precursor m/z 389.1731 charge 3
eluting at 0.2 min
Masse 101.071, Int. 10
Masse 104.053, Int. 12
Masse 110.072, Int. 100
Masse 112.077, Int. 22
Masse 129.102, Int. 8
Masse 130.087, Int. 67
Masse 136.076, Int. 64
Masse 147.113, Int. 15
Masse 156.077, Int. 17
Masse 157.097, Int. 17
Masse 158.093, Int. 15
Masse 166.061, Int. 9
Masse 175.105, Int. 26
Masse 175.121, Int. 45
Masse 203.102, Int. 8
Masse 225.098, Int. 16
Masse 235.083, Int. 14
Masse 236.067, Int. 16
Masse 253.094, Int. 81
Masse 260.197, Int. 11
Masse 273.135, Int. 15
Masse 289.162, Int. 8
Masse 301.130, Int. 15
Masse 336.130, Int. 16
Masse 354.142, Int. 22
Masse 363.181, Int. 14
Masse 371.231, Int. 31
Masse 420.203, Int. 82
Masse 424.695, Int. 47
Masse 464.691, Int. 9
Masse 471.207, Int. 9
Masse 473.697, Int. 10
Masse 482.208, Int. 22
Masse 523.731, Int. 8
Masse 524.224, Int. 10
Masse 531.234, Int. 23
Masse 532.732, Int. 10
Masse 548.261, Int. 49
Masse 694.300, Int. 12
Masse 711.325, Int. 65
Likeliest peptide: TTDHYQGGMR
ID confidence: confident
Lower-ranked matches: none in contention
Mods: none | Elemental formula: C47H72N16O17S | Calculated mass: 1164.4982 Da | Precursor error: -0.6 ppm | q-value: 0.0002 | Protein match: ferroxidase (cp, A0A1S3KL83) | Position in protein: 755-764 | Organism: Salmo salar | Observed mass: 1164.497 Da
Peak identities:
- 101.071: Imm-Q
- 104.053: Imm-M
- 110.072: Imm-H
- 136.076: Imm-Y
- 158.093: y1-NH3
- 175.105: a2
- 175.121: y1
- 203.102: b2
- 225.098: int(DH-CO)
- 253.094: int(DH)
- 273.135: int(HY-CO)
- 301.130: int(HY)
- 336.130: int(TDH-H2O)
- 354.142: int(TDH)
- 363.181: y3
- 420.203: y4
- 424.695: y7^2
- 473.697: y8-NH3^2
- 482.208: y8^2
- 523.731: y9-H2O^2
- 524.224: y9-NH3^2
- 531.234: y5-NH3
- 532.732: y9^2
- 548.261: y5
- 694.300: y6-NH3
- 711.325: y6

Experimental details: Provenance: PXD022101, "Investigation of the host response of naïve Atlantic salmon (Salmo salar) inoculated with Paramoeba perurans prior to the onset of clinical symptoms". Organism: Salmo salar. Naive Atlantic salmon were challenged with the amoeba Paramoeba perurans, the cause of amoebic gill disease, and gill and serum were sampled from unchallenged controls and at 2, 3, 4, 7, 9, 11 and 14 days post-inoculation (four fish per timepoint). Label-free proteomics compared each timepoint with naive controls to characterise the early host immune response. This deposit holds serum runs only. Experimental condition: material: blood serum. Protease used: trypsin. The instrument was Q Exactive, and the fragmentation method was HCD.